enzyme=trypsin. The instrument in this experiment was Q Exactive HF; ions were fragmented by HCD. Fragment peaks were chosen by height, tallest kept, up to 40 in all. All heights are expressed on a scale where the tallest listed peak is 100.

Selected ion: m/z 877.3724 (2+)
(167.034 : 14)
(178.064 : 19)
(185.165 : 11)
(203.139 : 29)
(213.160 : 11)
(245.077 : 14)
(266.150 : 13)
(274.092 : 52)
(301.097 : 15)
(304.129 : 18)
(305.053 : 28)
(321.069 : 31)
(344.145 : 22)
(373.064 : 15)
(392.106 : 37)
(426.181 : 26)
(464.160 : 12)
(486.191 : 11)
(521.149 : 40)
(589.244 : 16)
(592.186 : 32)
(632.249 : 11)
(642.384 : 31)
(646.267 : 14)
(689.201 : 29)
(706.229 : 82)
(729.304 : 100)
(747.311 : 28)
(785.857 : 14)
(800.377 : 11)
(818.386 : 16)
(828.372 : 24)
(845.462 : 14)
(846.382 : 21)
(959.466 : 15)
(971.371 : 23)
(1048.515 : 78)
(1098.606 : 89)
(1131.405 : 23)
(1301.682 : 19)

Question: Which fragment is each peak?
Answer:
y2: 203.14
y10: 1048.52
b2: 321.07
b3: 392.11
b4: 521.15
b5: 592.19
b6: 706.23
b9: 971.37
b10: 1131.41
b6-NH3: 689.20
int(PPA): 266.15
int(PPAC(cam)): 426.18
int(PPAC(cam)Y): 589.24
int(PPAC(cam)YG): 646.27

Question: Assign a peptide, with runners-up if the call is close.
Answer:
- C(cam)C(cam)AEANPPAC(cam)YGTVLA (99%)

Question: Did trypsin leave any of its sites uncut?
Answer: No site was missed.

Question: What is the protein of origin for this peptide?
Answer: Albumin (Alb, P07724), residues 384 to 399.